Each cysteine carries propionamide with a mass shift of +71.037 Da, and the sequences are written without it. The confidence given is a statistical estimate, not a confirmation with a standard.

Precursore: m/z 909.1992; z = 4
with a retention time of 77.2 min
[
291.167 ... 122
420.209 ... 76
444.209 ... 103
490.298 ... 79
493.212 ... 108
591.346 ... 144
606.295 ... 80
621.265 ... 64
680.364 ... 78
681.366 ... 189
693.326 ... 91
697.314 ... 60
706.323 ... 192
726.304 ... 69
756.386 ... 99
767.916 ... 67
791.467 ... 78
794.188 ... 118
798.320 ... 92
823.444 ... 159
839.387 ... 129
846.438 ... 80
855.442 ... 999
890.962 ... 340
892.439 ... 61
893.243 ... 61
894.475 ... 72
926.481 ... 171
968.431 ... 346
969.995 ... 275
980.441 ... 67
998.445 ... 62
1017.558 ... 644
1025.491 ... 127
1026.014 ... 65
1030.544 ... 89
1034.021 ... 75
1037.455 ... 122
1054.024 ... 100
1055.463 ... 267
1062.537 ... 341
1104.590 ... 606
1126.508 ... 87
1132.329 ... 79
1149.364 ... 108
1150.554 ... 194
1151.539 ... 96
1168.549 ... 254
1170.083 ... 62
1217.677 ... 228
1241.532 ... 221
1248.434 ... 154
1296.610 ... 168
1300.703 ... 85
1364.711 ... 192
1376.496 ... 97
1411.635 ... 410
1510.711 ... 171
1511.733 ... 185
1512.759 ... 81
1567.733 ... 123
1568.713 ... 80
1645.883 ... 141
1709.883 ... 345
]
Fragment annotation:
ion	m/z
y5	490.298
y6	591.346
y8	791.467
y10	1017.558
y11	1104.590
y12	1217.677
y13	1364.711
y14²⁺	756.386
y16	1709.883
y16²⁺	855.442
y17²⁺	890.962
y18²⁺	926.481
y19²⁺	969.995
y20²⁺	1034.021
y21²⁺	1062.537
b7	726.304
b8	839.387
b9	968.431
b10	1055.463
b11	1168.549
b12	1296.610
b13	1411.635
b13²⁺	706.323
b14	1510.711
b15	1567.733
y13-CH4SO	1300.703
y16-CH4SO	1645.883
y16-CH4SO²⁺	823.444
y16-H2O²⁺	846.438
y18-CH4SO²⁺	894.475
y21-CH4SO²⁺	1030.544
y21-NH3²⁺	1054.024
b10-H2O	1037.455
b13-H2O²⁺	697.314
SLQD internal	444.209
PTFM(ox) internal	493.212
PTFM(ox)I internal	606.295
PTFM(ox)IS internal	693.326
Best candidate: GISEDSHLESLQDVGQSAAPTFM(ox)ISPETVTGTGKK
Posterior probability: 99%
Molecular formula: C154H249N41O58S
Calculated mass: 3632.7516 Da
Precursor error: +4.4 ppm
Explained intensity: 75%
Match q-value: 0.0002
Protein: Microtubule-associated protein 4 (MAP4, P27816)
Taxon: Homo sapiens

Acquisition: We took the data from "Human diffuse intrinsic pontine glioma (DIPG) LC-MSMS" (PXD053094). Sample: Homo sapiens. Sample details: material: anti-Flag immunoprecipitate from whole-cell lysate; extract: Flag affinity pull-down, SDS-PAGE gel bands. Digest: trypsin. How were the spectra acquired? On Q Exactive HF, using HCD.